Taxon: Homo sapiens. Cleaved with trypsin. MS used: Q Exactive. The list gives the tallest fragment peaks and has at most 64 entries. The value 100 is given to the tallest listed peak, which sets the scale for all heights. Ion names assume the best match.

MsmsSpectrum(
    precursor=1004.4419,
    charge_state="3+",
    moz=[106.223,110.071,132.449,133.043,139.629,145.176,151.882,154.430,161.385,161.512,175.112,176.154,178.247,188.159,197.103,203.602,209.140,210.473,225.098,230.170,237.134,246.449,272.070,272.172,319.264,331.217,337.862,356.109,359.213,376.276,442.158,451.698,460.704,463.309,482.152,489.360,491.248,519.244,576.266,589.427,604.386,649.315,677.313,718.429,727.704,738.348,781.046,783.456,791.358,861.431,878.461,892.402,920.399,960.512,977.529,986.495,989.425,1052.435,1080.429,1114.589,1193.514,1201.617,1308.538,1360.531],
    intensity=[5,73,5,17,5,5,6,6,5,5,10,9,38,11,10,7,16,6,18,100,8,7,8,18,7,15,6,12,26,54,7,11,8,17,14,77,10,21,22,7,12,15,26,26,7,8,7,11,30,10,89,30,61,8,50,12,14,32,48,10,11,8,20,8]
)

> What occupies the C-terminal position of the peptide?
That is lysine (K).

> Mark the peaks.
376.276 (y1+ +K[+229.1629]); 489.360 (y2+ +L); 604.386 (y3+ +D); 718.429 (y4+ +N); 878.461 (y5+ +C[+57.0215]); 977.529 (y6+ +V); 1114.589 (y7+ +H); 1201.617 (y8+ +S); 738.348 (y11++ +GGC[+57.0215]); 359.213 (b1+ +[+229.1629]-E); 519.244 (b2+ +C[+57.0215]); 576.266 (b3+ +G); 677.313 (b4+ +T); 791.358 (b5+ +N); 920.399 (b6+ +E); 1080.429 (b7+ +C[+57.0215]); 1193.514 (b8+ +L); 1308.538 (b9+ +D); 861.431 (y5-NH3+); 331.217 (a1+); 491.248 (a2+); 649.315 (a4+); 892.402 (a6+); 1052.435 (a7+); 197.103 (internal SH-CO); 209.140 (internal HV-CO); 225.098 (internal SH); 237.134 (internal HV); 110.071 (H immonium); 133.043 (C(cam) immonium); 230.170 (tag ion)

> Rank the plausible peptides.
[+229.1629]-EC[+57.0215]GTNEC[+57.0215]LDNNGGC[+57.0215]SHVC[+57.0215]NDLK[+229.1629] (prob. 99%)